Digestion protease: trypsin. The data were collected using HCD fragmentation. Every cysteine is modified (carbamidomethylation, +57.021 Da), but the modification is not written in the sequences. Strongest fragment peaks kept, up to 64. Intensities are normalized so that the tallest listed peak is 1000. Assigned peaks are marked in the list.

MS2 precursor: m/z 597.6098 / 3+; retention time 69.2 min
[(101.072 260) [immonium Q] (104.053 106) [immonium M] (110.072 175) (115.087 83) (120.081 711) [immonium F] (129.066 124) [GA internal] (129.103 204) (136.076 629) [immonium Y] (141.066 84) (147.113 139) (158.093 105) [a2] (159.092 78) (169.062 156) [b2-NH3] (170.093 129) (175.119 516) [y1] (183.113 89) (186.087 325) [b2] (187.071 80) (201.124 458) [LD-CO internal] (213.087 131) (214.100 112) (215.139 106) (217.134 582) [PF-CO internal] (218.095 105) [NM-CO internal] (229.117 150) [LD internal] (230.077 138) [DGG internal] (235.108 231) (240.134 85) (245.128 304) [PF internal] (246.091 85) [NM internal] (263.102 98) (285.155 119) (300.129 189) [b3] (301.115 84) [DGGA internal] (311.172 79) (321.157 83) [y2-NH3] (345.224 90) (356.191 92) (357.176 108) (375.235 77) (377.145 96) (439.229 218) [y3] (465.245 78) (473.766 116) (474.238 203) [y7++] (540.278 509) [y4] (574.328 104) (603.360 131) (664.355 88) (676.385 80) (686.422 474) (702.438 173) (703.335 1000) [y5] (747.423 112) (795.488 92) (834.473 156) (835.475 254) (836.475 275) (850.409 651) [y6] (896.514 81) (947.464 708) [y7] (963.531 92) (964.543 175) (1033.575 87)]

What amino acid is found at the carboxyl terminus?
R, arginine.

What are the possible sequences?
GQNMLDGGAPFYTTYR
Confidence: 0.99

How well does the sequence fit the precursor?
-1.0 ppm, based on a calculated m/z of 597.6104.

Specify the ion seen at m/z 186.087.
m/z 186.087 is due to b2, that is, the first 2 residues (GQ), charge 1+.

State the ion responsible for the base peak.
mz=703.335; ion=y5; description=the last 5 residues (YTTYR), charge 1+

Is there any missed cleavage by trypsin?
No missed sites.